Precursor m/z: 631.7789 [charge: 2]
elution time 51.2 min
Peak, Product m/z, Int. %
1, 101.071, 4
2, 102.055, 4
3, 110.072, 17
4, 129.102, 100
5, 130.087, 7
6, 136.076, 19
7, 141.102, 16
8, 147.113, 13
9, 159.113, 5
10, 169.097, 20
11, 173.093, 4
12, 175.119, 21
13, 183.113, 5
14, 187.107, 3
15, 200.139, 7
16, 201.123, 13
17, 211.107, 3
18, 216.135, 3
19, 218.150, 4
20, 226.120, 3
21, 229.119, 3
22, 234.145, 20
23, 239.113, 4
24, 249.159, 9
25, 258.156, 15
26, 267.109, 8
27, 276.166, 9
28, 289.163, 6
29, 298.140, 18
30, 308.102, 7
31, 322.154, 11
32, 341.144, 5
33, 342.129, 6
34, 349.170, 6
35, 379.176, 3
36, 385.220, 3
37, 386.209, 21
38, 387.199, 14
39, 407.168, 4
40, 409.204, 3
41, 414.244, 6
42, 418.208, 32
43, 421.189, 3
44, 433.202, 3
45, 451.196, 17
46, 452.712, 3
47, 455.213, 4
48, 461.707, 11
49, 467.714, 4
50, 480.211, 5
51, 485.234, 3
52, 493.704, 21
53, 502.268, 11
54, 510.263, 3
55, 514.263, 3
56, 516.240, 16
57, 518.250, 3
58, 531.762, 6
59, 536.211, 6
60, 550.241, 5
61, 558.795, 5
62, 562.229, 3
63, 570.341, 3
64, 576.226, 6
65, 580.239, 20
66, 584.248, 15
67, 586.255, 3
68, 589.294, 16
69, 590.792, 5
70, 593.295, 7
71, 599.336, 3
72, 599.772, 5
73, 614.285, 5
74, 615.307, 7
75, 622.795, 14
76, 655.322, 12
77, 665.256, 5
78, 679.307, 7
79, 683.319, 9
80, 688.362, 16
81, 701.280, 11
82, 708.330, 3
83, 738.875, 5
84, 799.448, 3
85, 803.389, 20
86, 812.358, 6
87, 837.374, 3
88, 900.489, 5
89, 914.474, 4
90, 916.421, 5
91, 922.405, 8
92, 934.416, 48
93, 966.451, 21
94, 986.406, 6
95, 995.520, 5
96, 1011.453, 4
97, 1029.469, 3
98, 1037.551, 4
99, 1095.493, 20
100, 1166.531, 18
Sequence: YLC[+47.9847]RVEEM[+15.9949]R
Assignment confidence: fairly confident
Modifications: trioxidation on C3 and oxidation on M8; Monoisotopic mass: 1261.5431 Da; Backbone bonds with an ion: 8 of 8; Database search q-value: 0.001; Protein match: NADH dehydrogenase [ubiquinone] iron-sulfur protein 2, mitochondrial (Ndufs2, Q91WD5); Protein positions: 330-338; Taxon: Mus musculus
Fragment annotation: [(102.055, "Imm-E"), (136.076, "Imm-Y"), (175.119, "y1"), (249.159, "a2"), (258.156, "y2-CH4SO"), (322.154, "y2"), (385.220, "RVE internal"), (386.209, "y6-CH4SO++"), (387.199, "y3-CH4SO"), (407.168, "C[+47.9847]RV internal"), (409.204, "y6-H2O++"), (418.208, "y6++"), (421.189, "LC[+47.9847]R internal"), (451.196, "y3"), (461.707, "y7-CH4SO++"), (493.704, "y7++"), (514.263, "RVEE internal"), (516.240, "y4-CH4SO"), (518.250, "y8-CH4SO++"), (536.211, "b8-NH3++"), (550.241, "y8++"), (562.229, "y4-H2O"), (580.239, "y4"), (584.248, "b4"), (615.307, "y5-CH4SO"), (655.322, "a5"), (679.307, "y5"), (683.319, "b5"), (812.358, "b6"), (922.405, "y7-CH4SO"), (986.406, "y7")]

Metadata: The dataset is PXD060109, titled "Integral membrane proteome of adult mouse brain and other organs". Organism: Mus musculus. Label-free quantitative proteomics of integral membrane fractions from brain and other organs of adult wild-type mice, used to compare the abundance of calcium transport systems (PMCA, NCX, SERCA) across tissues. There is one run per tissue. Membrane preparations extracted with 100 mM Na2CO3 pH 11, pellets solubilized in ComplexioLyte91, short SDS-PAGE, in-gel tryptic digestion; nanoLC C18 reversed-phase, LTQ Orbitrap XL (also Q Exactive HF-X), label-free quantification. Conditions of this sample: genotype: wild type; material: heart; extract: integral membrane fraction (carbonate-extracted); time: adult. The proteins underwent trypsin digestion.